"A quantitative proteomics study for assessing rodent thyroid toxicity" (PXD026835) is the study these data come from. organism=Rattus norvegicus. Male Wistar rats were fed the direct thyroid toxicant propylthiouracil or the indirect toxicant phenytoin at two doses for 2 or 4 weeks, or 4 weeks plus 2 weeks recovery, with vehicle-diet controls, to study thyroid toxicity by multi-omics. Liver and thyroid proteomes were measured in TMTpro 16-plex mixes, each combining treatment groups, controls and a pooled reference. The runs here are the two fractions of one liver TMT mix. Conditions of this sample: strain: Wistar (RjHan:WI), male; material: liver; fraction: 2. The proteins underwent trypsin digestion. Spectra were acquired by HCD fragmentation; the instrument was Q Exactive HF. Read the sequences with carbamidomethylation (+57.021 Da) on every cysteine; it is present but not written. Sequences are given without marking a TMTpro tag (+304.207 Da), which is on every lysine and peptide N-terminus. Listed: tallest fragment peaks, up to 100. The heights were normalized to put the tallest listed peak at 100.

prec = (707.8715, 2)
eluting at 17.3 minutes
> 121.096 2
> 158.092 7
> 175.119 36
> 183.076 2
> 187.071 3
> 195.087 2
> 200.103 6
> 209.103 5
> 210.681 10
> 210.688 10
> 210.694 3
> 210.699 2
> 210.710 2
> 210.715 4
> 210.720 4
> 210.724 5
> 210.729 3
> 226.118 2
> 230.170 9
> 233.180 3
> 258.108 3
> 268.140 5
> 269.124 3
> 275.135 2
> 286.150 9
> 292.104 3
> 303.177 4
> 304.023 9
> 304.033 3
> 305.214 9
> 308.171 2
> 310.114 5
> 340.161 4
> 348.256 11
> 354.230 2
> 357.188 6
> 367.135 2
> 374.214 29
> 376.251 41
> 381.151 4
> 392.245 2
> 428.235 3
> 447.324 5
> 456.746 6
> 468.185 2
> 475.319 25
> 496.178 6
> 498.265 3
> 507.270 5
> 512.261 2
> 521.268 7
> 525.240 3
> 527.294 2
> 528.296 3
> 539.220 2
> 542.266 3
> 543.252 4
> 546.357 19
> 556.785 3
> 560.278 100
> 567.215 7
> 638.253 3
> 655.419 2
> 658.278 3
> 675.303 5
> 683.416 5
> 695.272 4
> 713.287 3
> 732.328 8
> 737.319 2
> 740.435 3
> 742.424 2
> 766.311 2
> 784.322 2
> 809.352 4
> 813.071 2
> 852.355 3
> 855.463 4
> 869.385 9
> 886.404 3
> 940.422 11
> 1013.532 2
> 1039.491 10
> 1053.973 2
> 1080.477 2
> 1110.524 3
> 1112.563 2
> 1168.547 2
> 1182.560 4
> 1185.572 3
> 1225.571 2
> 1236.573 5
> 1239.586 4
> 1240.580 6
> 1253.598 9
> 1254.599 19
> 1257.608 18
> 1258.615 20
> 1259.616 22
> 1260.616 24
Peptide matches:
#1 AVAHGDGEAQR | 99%
Mods: only the fixed ones; Formula: C52[13C]7H96N18[15N]2O20; Calculated mass: 1413.7285 Da; Precursor mass error: -0.1 ppm; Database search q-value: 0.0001; Protein match: Fatty acid synthase (Fasn, P12785); Residues: 2110-2120; Taxon: Rattus norvegicus
What each peak is: y_1 at 175.119; y_2 at 303.177; y_3 at 374.214; y_5 at 560.278; y_6 at 675.303; y_7 at 732.328; y_8 at 869.385; y_9 at 940.422; y_10 at 1039.491; b_1 at 376.251; b_2 at 475.319; b_3 at 546.357; b_4 at 683.416; b_5 at 740.435; b_6 at 855.463; b_6^2 at 428.235; b_7^2 at 456.746; b_8^2 at 521.268; b_9 at 1112.563; b_9^2 at 556.785; y_1-17 at 158.092; y_2-17 at 286.150; y_3-17 at 357.188; y_5-18 at 542.266; y_5-17 at 543.252; y_6-17 at 658.278; y_8-17 at 852.355; b_8-18^2 at 512.261; a_1 at 348.256; a_2 at 447.324; a_4 at 655.419; internal-GE at 187.071; internal-HG at 195.087; internal-AQ at 200.103; internal-AH at 209.103; internal-GEA at 258.108; internal-VAH at 308.171; internal-HGD at 310.114; internal-HGDG at 367.135; internal-AHGD at 381.151; intact tag at 305.214